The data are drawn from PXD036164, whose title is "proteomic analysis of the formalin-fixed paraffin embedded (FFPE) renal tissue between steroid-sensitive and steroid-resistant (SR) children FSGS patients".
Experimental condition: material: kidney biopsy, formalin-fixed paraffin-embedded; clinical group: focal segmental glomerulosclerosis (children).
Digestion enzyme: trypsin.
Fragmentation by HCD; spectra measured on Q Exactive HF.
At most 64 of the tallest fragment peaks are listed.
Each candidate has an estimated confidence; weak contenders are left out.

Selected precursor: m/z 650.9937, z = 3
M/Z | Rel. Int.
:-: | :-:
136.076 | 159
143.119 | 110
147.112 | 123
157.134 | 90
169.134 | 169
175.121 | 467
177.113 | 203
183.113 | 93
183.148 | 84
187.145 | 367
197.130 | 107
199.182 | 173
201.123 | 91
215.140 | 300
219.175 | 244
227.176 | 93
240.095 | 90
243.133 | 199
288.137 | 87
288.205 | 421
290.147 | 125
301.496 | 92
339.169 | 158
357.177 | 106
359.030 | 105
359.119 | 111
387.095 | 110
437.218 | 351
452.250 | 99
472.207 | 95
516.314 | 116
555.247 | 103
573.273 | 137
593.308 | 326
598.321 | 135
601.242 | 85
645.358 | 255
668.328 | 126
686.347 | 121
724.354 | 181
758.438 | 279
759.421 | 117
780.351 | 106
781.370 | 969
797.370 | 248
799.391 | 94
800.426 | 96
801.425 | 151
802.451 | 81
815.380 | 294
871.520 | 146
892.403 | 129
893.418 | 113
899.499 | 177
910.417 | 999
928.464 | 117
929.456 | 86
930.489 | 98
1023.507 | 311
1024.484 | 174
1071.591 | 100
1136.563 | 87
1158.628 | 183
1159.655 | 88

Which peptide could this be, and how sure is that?
TLNDELEIIEGMK[Formyl]FDR
Confidence in the match: fairly confident, 90%

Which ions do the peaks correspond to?
175.121  y1
187.145  a2
197.130  b2-18
199.182  II-28 internal
215.140  b2
227.176  II internal
243.133  EL internal
288.137  MK[Formyl] internal
290.147  y2
437.218  y3
472.207  LNDE internal
555.247  b5-18
593.308  y4
668.328  b6-18
686.347  b6
724.354  y5
781.370  y6
797.370  b7-18
815.380  b7
892.403  y7-18
910.417  y7
928.464  b8
1023.507  y8
1136.563  y9